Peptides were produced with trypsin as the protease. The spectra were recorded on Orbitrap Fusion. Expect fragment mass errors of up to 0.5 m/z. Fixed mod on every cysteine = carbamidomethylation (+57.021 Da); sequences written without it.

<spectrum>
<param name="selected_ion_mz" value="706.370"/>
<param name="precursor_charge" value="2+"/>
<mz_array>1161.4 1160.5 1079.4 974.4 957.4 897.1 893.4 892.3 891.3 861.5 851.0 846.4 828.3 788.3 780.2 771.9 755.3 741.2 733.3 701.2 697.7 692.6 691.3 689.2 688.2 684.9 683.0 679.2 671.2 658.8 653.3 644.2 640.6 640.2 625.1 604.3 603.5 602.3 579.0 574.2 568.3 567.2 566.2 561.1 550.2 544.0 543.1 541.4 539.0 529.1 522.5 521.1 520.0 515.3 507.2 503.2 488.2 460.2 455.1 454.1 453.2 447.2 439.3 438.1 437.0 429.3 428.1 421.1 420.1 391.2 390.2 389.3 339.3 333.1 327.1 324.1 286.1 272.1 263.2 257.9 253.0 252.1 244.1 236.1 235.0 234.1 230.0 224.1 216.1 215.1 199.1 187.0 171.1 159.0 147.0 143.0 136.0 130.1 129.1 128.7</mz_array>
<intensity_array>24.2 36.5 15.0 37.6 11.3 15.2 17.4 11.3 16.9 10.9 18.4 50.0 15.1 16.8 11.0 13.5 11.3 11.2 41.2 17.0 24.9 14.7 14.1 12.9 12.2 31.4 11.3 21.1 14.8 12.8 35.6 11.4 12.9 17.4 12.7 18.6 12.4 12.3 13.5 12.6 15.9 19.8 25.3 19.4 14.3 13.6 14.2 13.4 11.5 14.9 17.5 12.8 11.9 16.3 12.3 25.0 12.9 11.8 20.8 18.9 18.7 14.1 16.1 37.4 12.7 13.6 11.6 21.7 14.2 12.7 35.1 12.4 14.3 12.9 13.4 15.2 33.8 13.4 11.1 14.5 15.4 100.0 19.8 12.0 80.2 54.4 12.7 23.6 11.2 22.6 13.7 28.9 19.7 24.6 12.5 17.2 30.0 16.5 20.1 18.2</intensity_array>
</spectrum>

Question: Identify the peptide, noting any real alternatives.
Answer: NHWQIETLGVSK - very strong

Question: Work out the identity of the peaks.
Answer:
- 147.0: y1
- 234.1: y2
- 333.1: y3
- 390.2: y4
- 503.2: y5
- 604.3: y6
- 733.3: y7
- 846.4: y8
- 974.4: y9
- 1160.5: y10
- 252.1: b2
- 438.1: b3
- 566.2: b4
- 679.2: b5
- 1079.4: b9
- 957.4: y9-NH3
- 235.0: b2-NH3
- 420.1: b3-H2O
- 421.1: b3-NH3
- 891.3: b7-H2O
- 224.1: a2
- 159.0: imm. W
- 391.2: y4 iso1

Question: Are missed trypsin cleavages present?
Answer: None.